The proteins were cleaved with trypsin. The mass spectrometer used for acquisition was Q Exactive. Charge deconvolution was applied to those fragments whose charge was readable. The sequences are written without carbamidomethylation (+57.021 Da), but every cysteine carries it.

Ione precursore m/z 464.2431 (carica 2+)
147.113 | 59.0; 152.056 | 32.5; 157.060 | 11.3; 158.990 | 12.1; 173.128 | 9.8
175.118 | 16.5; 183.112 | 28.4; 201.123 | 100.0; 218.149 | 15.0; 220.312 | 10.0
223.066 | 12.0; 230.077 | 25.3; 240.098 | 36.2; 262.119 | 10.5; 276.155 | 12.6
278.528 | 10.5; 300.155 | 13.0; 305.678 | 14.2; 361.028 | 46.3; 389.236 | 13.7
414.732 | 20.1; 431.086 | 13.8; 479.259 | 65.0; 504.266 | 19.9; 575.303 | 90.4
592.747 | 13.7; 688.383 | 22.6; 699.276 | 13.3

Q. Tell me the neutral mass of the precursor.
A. 926.472 Da, calculated as (m/z − 1.00728) × 2.

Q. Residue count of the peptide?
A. It contains 8 residues.

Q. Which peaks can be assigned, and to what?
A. y1 = 147.113, b2 = 240.098, y2 = 276.155, int IAD = 300.155, y3 = 389.236, y4 = 504.266, y5 = 575.303, y6 = 688.383

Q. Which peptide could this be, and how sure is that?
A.
#1 [Gln->pyro-Glu]-QQIADIEK (firm)

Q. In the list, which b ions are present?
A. b2.

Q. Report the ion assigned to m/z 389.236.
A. m/z 389.236 is assigned as y3, that is, the last 3 residues (IEK), charge 1+.